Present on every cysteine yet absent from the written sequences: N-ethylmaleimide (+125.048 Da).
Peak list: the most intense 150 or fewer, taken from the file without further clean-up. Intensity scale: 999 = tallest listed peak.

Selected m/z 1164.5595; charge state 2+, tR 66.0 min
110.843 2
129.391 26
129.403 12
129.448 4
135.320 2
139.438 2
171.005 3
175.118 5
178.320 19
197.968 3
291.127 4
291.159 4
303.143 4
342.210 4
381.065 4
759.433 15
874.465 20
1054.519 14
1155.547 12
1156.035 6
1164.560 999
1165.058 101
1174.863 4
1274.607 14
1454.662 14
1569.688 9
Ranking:
  YRVETLYEGPMDDESAIAIR	uncertain, 60%
Observed mass: 2327.104 Da
Identified fragments:
m/z 175.118: y1+
m/z 303.143: b2-NH3+
m/z 342.210: y3-NH3+
m/z 759.433: y7+
m/z 874.465: y8+
m/z 1054.519: b8+
m/z 1155.547: prec-H2O++
m/z 1164.560: prec++
m/z 1165.058: prec++ 13C
m/z 1274.607: y12+
m/z 1454.662: b12+
m/z 1569.688: b13+

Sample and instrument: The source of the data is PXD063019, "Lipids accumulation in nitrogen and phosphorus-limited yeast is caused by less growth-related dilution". Species listed for the study: Yarrowia lipolytica and Rhodotorula toruloides. Experimental condition: strain: IFO0880; material: cells; method: label-free data-dependent acquisition, Orbitrap Fusion Lumos. Enzymatic digestion was performed using trypsin. Fragmentation was done with HCD.